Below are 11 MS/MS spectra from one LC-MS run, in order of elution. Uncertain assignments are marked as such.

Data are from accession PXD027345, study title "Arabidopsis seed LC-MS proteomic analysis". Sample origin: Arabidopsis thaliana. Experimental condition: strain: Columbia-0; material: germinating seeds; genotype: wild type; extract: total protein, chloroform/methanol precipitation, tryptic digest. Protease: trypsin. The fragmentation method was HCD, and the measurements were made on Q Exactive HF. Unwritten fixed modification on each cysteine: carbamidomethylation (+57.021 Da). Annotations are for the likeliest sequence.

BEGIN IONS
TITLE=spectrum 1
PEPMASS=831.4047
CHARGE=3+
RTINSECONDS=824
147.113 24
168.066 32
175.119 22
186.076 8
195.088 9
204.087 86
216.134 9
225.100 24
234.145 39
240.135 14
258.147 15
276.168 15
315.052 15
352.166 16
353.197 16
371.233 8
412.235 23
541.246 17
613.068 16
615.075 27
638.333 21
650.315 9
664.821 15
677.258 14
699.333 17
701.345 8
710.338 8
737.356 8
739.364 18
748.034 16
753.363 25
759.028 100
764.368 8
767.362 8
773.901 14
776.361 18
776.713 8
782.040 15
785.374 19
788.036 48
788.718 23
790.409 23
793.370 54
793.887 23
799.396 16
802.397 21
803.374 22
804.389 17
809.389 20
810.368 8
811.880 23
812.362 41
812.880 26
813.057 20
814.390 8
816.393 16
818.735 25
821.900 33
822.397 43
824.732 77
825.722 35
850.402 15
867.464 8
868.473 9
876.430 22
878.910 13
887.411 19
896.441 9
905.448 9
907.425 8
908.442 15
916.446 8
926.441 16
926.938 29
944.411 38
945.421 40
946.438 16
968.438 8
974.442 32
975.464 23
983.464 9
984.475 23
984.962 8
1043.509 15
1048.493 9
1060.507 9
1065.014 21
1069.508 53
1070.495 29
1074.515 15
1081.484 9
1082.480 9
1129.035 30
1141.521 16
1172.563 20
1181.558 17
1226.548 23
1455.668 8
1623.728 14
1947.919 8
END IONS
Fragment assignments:
147.113	y1 +K
234.145	y2 +S
699.333	y6
944.411	y9 +GGM
1081.484	y10 +H
541.246	y10++
1623.728	y16
812.362	y16++
926.938	y18++ +TK
1069.508	y21++ +GLD
759.028	y22+++ +H
1181.558	y23++ +S
788.036	y23+++
216.134	b2 +KS
353.197	b3 +H
638.333	b6 +GLD
739.364	b7 +T
867.464	b8 +K
773.901	b15++
802.397	b16++ +G
896.441	b18++ +GM
983.464	b20++ +SS
1065.014	b21++ +Y
1129.035	b22++ +Q
1172.563	b23++ +S
803.374	y16-H2O++
1060.507	y21-H2O++
793.887	b16-NH3++
821.900	b17-H2O++
822.397	b17-NH3++
887.411	b18-H2O++
1947.919	b20-H2O
974.442	b20-H2O++
824.732	p-H2O+++
868.473	b8 iso1
945.421	y9 iso1
1082.480	y10 iso1
Leading candidate: KSHGLDTKPTAQ(+0.98)GSHGGMSSYQSK as its M+2 isotope
Confidence: high
Formula: C103H164N32O38S

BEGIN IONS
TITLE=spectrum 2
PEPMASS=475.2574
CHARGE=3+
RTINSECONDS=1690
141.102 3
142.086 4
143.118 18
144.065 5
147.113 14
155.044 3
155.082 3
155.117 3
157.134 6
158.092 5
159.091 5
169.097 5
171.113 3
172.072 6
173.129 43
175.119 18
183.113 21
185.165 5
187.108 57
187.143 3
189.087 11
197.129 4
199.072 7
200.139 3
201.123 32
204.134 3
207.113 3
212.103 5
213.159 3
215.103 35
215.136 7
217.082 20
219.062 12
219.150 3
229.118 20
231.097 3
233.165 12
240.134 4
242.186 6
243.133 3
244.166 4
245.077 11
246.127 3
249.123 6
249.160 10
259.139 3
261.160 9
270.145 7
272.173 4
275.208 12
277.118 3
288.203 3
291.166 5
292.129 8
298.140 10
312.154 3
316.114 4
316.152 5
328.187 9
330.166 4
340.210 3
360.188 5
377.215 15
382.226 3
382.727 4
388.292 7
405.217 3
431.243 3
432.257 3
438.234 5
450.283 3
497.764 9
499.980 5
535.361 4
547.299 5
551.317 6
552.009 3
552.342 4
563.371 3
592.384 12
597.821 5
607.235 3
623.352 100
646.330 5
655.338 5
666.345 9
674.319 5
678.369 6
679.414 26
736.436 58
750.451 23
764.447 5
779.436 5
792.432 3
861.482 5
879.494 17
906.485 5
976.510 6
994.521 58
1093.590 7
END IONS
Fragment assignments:
147.113	y1 +K
275.208	y2 +K
388.292	y3 +L
535.361	y4 +F
592.384	y5 +G
679.414	y6 +S
340.210	y6++
750.451	y7 +A
879.494	y8 +E
994.521	y9 +D
497.764	y9++
1093.590	y10 +V
547.299	y10++
597.821	y11++ +T
655.338	y12++ +D
229.118	b2 +LD
330.166	b3 +T
861.482	y8-H2O
431.243	y8-H2O++
976.510	y9-H2O
646.330	y12-H2O++
312.154	b3-H2O
201.123	a2
292.129	SGF internal
298.140	DTV-H2O internal
316.114	DEA internal
316.152	DTV internal
405.217	SGFL internal
Leading candidate: LDTVDEASGFLKK as its M+1 isotope
Confidence: very high
Formula: C63H103N15O22
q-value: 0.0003

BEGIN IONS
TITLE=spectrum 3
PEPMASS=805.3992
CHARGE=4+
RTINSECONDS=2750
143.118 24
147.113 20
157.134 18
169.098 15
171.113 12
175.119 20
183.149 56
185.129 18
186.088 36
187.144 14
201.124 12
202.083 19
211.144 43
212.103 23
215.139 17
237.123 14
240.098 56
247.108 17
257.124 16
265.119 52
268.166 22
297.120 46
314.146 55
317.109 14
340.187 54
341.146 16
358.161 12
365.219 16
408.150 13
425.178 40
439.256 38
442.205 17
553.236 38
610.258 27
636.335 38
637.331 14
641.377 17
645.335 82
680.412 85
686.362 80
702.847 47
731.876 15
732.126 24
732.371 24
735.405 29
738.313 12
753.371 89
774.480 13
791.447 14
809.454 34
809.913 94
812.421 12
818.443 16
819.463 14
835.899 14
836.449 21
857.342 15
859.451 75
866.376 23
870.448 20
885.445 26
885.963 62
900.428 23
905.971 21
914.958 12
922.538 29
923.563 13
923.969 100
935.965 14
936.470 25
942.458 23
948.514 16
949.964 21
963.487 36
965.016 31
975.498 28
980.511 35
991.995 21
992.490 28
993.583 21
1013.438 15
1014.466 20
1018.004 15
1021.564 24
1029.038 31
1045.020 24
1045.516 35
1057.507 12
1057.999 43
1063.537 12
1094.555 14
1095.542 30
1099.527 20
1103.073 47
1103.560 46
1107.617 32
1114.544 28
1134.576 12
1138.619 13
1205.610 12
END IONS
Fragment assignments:
147.113	y1 +K
948.514	y9
870.448	y16++
905.971	y17++ +A
963.487	y18++ +D
1045.020	y19++ +Y
1095.542	y20++ +T
975.498	y28+++
731.876	y28++++
201.124	y2-NH3
265.119	a2
732.126	y28++++ iso1
732.371	y28++++ iso2
1045.516	y19++ iso1
Leading candidate: EYPPAVAAEVTYDASEFKGDKDGGFQLLAK as its M+2 isotope
Confidence: high
Formula: C146H218N34O48
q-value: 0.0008

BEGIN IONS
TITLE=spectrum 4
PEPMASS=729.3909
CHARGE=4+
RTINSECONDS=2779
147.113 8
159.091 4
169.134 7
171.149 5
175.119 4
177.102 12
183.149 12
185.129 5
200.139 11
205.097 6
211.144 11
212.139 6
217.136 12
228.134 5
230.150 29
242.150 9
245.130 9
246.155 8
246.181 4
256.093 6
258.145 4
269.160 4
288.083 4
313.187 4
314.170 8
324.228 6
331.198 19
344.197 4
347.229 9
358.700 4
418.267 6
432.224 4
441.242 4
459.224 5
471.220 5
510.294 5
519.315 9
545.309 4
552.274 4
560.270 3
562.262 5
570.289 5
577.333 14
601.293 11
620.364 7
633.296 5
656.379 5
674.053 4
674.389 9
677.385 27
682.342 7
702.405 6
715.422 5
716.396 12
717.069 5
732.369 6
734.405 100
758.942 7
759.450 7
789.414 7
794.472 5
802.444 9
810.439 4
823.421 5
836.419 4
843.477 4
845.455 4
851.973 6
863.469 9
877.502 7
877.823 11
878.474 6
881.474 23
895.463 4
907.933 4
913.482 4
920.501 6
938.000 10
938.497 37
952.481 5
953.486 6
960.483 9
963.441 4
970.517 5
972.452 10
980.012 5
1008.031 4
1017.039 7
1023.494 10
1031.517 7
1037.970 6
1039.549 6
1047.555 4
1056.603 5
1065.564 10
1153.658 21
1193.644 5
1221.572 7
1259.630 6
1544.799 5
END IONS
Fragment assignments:
147.113	y1 +K
246.181	y2 +V
347.229	y3 +T
418.267	y4 +A
519.315	y5 +T
620.364	y6 +T
677.385	y7 +G
734.405	y8 +G
881.474	y9 +F
441.242	y9++
938.497	y10 +G
1039.549	y11 +T
895.463	y26+++
230.150	b2 +TK
331.198	b3 +T
674.389	b6 +PFV
789.414	b7 +D
952.481	b8 +Y
1065.564	b9 +L
702.405	b12++ +KPI
758.942	b13++ +I
851.973	b15++ +AD
938.000	b17++ +GD
1017.039	b19++ +TG
716.396	y8-H2O
358.700	y8-H2O++
863.469	y9-H2O
212.139	b2-H2O
313.187	b3-H2O
314.170	b3-NH3
656.379	b6-H2O
1047.555	b9-H2O
980.012	b18-NH3++
1008.031	b19-H2O++
177.102	GF-CO internal
183.149	PI-CO internal
185.129	IA internal
205.097	GF internal
211.144	PI internal
245.130	PF internal
288.083	DGD internal
324.228	PII internal
344.197	PFV internal
459.224	PFVD internal
510.294	PIIAD internal
759.450	b13++ iso1
953.486	b8 iso1
Leading candidate: TKTPFVDYLKPIIADGDTGFGGTTATVK as its M+1 isotope
Confidence: very high
Formula: C133H209N31O42
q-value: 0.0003

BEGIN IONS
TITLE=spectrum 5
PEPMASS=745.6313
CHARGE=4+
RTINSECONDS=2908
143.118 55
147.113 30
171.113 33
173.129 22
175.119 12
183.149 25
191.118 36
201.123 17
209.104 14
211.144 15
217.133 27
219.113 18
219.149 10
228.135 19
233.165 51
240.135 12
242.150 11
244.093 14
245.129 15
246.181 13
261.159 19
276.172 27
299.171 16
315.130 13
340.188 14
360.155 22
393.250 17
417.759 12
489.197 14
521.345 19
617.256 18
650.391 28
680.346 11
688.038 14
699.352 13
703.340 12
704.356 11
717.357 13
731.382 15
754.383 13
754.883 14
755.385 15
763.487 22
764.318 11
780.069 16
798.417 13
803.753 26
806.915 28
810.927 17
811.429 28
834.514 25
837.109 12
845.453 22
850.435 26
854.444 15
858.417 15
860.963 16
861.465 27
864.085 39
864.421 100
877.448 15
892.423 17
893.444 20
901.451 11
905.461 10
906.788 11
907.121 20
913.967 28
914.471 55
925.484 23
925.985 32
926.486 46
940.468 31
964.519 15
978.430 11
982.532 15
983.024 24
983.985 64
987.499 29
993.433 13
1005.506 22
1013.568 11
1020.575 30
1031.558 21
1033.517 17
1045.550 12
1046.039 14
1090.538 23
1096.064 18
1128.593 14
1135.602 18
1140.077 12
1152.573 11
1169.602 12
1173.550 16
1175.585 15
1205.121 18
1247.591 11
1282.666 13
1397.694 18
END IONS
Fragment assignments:
147.113	y1 +K
246.181	y2 +V
393.250	y3 +F
521.345	y4 +K
650.391	y5 +E
834.514	y7 +AL
417.759	y7++
1020.575	y9 +GE
1135.602	y10 +D
1282.666	y11 +F
1397.694	y12 +D
699.352	y12++
806.915	y14++ +SK
864.421	y15++ +D
913.967	y16++ +V
987.499	y17++ +F
864.085	y22+++
906.788	y23+++ +K
261.159	b2 +LF
877.448	b7
1005.506	b8 +Q
1152.573	b9 +F
754.883	y13-NH3++
731.382	b6-NH3
233.165	a2
360.155	PFD internal
489.197	PFDE internal
617.256	PFDEQ internal
755.385	y13-NH3++ iso1
907.121	y23+++ iso1
914.471	y16++ iso1
Leading candidate: LFKPFDEQFVDSKDFDGEALEKFVK as its M+1 isotope
Confidence: very high
Formula: C140H204N30O42
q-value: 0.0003

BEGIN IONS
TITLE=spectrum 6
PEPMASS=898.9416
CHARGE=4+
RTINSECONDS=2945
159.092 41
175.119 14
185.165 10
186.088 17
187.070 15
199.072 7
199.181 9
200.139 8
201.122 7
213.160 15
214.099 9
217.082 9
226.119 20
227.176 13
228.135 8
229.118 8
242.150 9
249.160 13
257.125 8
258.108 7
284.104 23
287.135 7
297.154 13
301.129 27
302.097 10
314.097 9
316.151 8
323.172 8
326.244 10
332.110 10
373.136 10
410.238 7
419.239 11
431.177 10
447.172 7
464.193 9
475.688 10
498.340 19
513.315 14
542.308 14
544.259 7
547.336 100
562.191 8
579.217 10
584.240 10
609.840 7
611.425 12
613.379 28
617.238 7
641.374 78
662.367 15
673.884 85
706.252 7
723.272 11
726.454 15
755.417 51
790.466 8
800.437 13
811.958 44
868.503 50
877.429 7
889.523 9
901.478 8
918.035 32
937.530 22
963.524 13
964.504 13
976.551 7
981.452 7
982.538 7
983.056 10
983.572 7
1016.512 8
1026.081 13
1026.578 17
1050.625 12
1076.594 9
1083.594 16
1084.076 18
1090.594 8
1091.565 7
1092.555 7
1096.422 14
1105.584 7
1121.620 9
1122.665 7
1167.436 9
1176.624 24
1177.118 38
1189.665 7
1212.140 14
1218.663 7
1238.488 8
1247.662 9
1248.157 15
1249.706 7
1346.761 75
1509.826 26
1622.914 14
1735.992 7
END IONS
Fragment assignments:
547.336	y4
662.367	y5 +D
790.466	y6 +K
937.530	y7 +F
1050.625	y8 +I
1249.706	y10 +QA
1346.761	y11 +P
673.884	y11++
1509.826	y12 +Y
755.417	y12++
1622.914	y13 +L
811.958	y13++
1735.992	y14 +I
868.503	y14++
918.035	y15++ +V
982.538	y16++ +E
1026.081	y17++ +S
1083.594	y18++ +D
1176.624	y20++ +GE
1212.140	y21++ +A
1247.662	y22++ +A
301.129	b2 +WN
464.193	b3 +Y
579.217	b4 +D
723.272	b6 +GS
1096.422	b10
1238.488	b12 +AA
323.172	y5-NH3++
284.104	b2-NH3
447.172	b3-NH3
562.191	b4-NH3
706.252	b6-NH3
185.165	VI-CO internal
186.088	GQ internal
187.070	GE internal
199.072	SE-H2O internal
199.181	IL-CO internal
201.122	EV-CO internal
213.160	VI internal
217.082	SE internal
226.119	PQ internal
227.176	IL internal
229.118	EV internal
257.125	GQA internal
258.108	AGE internal
287.135	TGQ internal
297.154	PQA internal
302.097	GED internal
314.097	EDS-H2O internal
316.151	SEV internal
326.244	VIL internal
332.110	EDS internal
373.136	AGED internal
410.238	PQAI internal
431.177	DSEV internal
159.092	immonium W
1026.578	y17++ iso1
1177.118	y20++ iso1
1248.157	y22++ iso1
Leading candidate: WNYDGSSTGQAAGEDSEVILYPQAIFKDPFRK as its M+3 isotope
Confidence: very high
Formula: C162H237N41O52
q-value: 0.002
Source protein: Glutamine synthetase cytosolic isozyme 1-3 (GLN1-3, Q9LVI8)
Protein's organism: Arabidopsis thaliana

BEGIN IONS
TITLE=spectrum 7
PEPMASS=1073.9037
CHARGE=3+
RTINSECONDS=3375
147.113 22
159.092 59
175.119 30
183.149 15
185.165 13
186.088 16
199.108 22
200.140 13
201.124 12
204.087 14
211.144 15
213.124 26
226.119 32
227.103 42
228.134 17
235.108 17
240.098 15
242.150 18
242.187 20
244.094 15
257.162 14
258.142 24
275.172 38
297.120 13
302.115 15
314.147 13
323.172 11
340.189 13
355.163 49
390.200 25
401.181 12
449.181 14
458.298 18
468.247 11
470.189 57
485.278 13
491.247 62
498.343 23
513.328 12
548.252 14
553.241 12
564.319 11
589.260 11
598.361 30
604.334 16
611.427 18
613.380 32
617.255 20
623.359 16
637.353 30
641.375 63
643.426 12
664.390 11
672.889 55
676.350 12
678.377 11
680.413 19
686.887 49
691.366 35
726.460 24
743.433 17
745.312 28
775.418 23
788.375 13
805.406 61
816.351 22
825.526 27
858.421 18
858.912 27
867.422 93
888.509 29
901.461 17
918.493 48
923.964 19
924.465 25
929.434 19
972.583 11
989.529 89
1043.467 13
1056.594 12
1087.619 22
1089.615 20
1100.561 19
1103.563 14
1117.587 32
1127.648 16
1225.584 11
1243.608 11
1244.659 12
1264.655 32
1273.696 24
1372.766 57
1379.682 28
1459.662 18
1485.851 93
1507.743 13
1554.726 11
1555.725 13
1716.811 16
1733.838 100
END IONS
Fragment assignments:
147.113	y1 +K
275.172	y2 +Q
390.200	y3 +D
491.247	y4 +T
604.334	y5 +I
691.366	y6 +S
805.406	y7 +N
918.493	y8 +L
989.529	y9 +A
1117.587	y10 +Q
1264.655	y11 +F
1379.682	y12 +D
1507.743	y13 +Q
1733.838	y15 +PE
867.422	y15++
923.964	y16++ +I
242.187	b2 +IK
485.278	b4 +EN
598.361	b5 +I
726.460	b6 +K
825.526	b7 +V
972.583	b8 +F
1087.619	b9 +D
1273.696	b10 +W
637.353	b10++
1372.766	b11 +V
686.887	b11++
1485.851	b12 +I
743.433	b12++
257.162	y2-H2O
258.142	y2-NH3
788.375	y7-NH3
901.461	y8-NH3
1100.561	y10-NH3
1716.811	y15-NH3
858.421	y15-H2O++
858.912	y15-NH3++
468.247	b4-NH3
678.377	b11-NH3++
183.149	IP-CO internal
199.108	PE-CO internal
200.140	NI-CO internal
201.124	SI internal
211.144	IP internal
227.103	PE internal
228.134	NI internal
244.094	EN internal
302.115	DW internal
340.189	IPE internal
355.163	PEQ internal
401.181	DWV internal
449.181	FDW internal
470.189	PEQD internal
548.252	VFDW internal
617.255	PEQDF internal
745.312	PEQDFQ internal
159.092	immonium W
924.465	y16++ iso1
Leading candidate: IKENIKVFDWVIPEQDFQALNSITDQK as its M+1 isotope
Confidence: very high
Formula: C147H228N36O45
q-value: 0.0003

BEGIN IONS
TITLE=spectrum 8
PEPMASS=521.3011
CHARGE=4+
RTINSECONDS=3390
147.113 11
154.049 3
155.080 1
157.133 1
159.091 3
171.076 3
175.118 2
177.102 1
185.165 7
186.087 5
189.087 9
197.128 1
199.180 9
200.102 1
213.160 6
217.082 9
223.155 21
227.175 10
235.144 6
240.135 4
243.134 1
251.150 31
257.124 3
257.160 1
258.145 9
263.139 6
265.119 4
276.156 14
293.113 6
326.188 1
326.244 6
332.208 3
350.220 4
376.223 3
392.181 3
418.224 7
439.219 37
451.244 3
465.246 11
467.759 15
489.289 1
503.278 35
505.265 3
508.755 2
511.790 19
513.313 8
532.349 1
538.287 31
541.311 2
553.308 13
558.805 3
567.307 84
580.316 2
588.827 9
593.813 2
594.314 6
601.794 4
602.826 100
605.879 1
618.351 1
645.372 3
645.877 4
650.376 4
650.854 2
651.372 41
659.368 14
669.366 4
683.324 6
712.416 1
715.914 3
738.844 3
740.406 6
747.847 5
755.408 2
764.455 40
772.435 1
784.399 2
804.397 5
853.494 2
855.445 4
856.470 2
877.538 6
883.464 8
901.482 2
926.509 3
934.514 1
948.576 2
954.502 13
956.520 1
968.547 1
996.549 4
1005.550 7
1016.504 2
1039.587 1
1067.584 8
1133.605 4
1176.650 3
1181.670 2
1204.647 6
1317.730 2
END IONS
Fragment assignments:
147.113	y1 +K
276.156	y2 +E
439.219	y3 +Y
538.287	y4 +V
651.372	y5 +L
326.188	y5++
764.455	y6 +L
877.538	y7 +L
948.576	y8 +A
251.150	b2 +HL
350.220	b3 +V
465.246	b4 +D
418.224	b7++ +VRD
934.514	b8 +V
467.759	b8++
1005.550	b9 +A
503.278	b9++
1133.605	b10 +Q
567.307	b10++
1204.647	b11 +A
602.826	b11++
1317.730	b12 +L
659.368	b12++
715.914	b13++ +L
258.145	y2-H2O
332.208	b3-H2O
594.314	b11-NH3++
650.854	b12-NH3++
223.155	a2
1176.650	a11
185.165	LV-CO internal
199.180	LL-CO internal
200.102	AQ internal
213.160	LV internal
227.175	LL internal
235.144	VY-CO internal
263.139	VY internal
265.119	YE-CO internal
293.113	YE internal
326.244	LLV internal
376.223	LVY internal
392.181	VYE internal
505.265	LVYE internal
Leading candidate: HLVDVRDVAQALLLVYEK as its M+1 isotope
Confidence: very high
Formula: C95H157N25O27
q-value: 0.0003

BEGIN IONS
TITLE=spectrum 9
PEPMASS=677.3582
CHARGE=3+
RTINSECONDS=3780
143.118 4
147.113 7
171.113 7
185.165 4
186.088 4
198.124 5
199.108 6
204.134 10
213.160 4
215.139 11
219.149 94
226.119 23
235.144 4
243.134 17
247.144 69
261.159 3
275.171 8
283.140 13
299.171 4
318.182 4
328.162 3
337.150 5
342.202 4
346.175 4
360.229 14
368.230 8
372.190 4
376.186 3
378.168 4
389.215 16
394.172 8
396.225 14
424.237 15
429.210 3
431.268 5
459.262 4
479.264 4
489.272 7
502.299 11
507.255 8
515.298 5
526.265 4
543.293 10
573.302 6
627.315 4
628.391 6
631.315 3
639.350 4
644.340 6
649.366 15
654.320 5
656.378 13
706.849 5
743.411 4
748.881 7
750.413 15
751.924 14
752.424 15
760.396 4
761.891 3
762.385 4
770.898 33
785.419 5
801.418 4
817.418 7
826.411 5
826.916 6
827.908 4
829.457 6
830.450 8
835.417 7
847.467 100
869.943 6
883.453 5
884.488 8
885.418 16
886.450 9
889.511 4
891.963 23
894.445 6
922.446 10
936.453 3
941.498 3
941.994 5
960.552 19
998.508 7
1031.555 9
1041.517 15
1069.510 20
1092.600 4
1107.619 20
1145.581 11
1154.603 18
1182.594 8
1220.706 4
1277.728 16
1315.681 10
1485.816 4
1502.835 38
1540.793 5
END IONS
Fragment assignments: none made
Leading candidate: not identified

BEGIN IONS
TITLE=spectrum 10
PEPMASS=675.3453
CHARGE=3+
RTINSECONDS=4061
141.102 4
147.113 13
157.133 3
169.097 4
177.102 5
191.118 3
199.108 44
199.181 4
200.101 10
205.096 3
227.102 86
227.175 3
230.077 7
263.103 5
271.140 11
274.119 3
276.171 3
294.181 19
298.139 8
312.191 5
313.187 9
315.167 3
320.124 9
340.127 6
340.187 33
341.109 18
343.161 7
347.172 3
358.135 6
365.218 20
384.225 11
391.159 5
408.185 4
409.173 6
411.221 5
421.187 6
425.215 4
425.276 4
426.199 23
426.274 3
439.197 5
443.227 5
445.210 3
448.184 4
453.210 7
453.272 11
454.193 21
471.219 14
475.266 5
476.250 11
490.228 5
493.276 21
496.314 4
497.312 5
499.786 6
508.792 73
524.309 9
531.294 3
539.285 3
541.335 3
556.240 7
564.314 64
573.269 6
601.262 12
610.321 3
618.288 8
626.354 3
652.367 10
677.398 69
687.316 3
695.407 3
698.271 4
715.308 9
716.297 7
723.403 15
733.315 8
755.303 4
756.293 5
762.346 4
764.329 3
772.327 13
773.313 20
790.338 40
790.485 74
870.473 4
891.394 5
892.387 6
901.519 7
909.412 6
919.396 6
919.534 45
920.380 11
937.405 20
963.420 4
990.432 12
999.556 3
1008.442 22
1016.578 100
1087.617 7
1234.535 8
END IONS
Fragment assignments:
147.113	y1 +K
294.181	y2 +F
365.218	y3 +A
493.276	y4 +Q
564.314	y5 +A
677.398	y6 +L
790.485	y7 +I
1016.578	y9 +PE
508.792	y9++
1087.617	y10 +A
358.135	b3 +QN(+0.98)N
471.219	b4 +I
618.288	b5 +F
733.315	b6 +N(+0.98)
790.338	b7 +G
937.405	b8 +F
1008.442	b9 +A
1234.535	b11 +PE
276.171	y2-H2O
475.266	y4-H2O
476.250	y4-NH3
901.519	y8-H2O
999.556	y9-NH3
499.786	y9-H2O++
340.127	b3-H2O
341.109	b3-NH3
453.210	b4-H2O
454.193	b4-NH3
601.262	b5-NH3
715.308	b6-H2O
772.327	b7-H2O
773.313	b7-NH3
919.396	b8-H2O
920.380	b8-NH3
990.432	b9-H2O
443.227	a4
762.346	a7
909.412	a8
141.102	AP-CO internal
169.097	AP internal
177.102	GF-CO internal
199.108	PE-CO internal
199.181	IL-CO internal
200.101	AQ internal
205.096	GF internal
227.102	PE internal
227.175	IL internal
230.077	N(+0.98)N internal
263.103	FN(+0.98) internal
271.140	AQA internal
298.139	APE internal
313.187	LAQ internal
320.124	FN(+0.98)G internal
340.187	PEI internal
343.161	N(+0.98)NI internal
347.172	QAF internal
384.225	LAQA internal
391.159	N(+0.98)GFA internal
411.221	APEI internal
426.274	ILAQ internal
445.210	FAPE internal
453.272	PEIL internal
490.228	N(+0.98)NIF internal
524.309	PEILA internal
652.367	PEILAQ internal
Leading candidate: QN(+0.98)NIFN(+0.98)GFAPEILAQAFK
Confidence: low
Also possible: QNN(+0.98)IFN(+0.98)GFAPEILAQAFK (low)
Source protein: 12S seed storage protein CRB (CRB, P15456)
Protein's organism: Arabidopsis thaliana

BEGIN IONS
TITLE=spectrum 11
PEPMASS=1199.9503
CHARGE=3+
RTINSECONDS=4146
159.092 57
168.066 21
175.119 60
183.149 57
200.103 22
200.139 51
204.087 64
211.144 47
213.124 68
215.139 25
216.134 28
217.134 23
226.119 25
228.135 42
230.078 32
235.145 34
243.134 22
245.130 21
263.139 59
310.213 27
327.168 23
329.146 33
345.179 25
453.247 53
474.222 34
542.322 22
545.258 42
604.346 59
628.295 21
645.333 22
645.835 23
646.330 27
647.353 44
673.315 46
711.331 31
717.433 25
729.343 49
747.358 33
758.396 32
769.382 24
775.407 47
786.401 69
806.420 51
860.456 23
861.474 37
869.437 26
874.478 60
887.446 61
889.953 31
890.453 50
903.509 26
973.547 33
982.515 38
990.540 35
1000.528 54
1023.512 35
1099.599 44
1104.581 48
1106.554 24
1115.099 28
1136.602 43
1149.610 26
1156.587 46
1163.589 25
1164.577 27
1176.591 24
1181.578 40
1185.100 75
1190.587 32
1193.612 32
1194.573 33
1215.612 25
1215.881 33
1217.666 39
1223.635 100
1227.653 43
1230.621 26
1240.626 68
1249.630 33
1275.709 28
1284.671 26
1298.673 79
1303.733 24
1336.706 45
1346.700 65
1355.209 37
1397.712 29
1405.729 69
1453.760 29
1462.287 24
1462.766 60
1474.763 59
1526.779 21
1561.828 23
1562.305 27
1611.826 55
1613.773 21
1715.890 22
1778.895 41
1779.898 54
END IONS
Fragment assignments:
175.119	y1 +R
604.346	y5
717.433	y6 +I
903.509	y7 +W
990.540	y8 +S
1104.581	y9 +N
1217.666	y10 +L
1346.700	y11 +E
1474.763	y12 +Q
1611.826	y13 +H
806.420	y13++
1156.587	y19++
1185.100	y20++ +G
1298.673	y22++ +VQ
1355.209	y23++ +I
1405.729	y24++ +T
1462.287	y25++ +L
1561.828	y27++ +AQ
216.134	b2 +SK
345.179	b3 +E
474.222	b4 +E
545.258	b5 +A
673.315	b6 +Q
786.401	b7 +L
887.446	b8 +T
1000.528	b9 +I
1099.599	b10 +V
1227.653	b11 +Q
1284.671	b12 +G
1176.591	y20-NH3++
1240.626	y21-NH3++
1453.760	y25-NH3++
327.168	b3-H2O
769.382	b7-NH3
869.437	b8-H2O
982.515	b9-H2O
1181.578	b21-NH3++
1193.612	p-NH3+++
183.149	PL-CO internal
200.103	AQ internal
200.139	VQ-CO internal
211.144	PL internal
215.139	LT internal
228.135	VQ internal
243.134	EL internal
329.146	EAQ internal
159.092	immonium W
Leading candidate: SKEEAQLTIVQGPLFDEVHQELNSWISQITR as its M+2 isotope
Confidence: very high
Formula: C159H251N43O52
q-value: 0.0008